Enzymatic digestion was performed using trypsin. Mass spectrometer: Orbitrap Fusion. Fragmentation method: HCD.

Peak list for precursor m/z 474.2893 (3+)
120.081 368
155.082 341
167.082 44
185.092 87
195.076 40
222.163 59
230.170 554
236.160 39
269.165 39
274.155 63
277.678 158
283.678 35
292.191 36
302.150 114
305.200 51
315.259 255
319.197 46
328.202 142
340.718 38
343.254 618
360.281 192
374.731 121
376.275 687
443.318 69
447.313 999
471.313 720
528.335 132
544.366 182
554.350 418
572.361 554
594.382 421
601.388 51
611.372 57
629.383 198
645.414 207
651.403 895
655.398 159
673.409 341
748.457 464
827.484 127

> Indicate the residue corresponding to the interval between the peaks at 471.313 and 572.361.
With a residue mass of 101.048, threonine (T) matches the gap of 101.048.

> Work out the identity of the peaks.
- 376.28: y1
- 447.31: y2
- 594.38: y3
- 651.40: y4
- 748.46: y5
- 374.73: y5²⁺
- 343.25: b1
- 471.31: b2
- 572.36: b3
- 673.41: b4
- 827.48: b6
- 554.35: b3-H2O
- 655.40: b4-H2O
- 315.26: a1
- 443.32: a2
- 544.37: a3
- 645.41: a4
- 155.08: int. PG
- 302.15: int. PGF
- 120.08: F immonium
- 230.17: intact tag

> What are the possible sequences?
1. (+229.16)-IQTTPGFAK(+229.16)	confident, 99%

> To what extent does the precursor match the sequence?
-2.2 ppm, based on a calculated m/z of 474.2903.

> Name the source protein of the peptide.
Phosphate carrier protein, mitochondrial (Mpcp1, Q7JUS9), residues 200 to 208.

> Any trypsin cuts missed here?
There are none.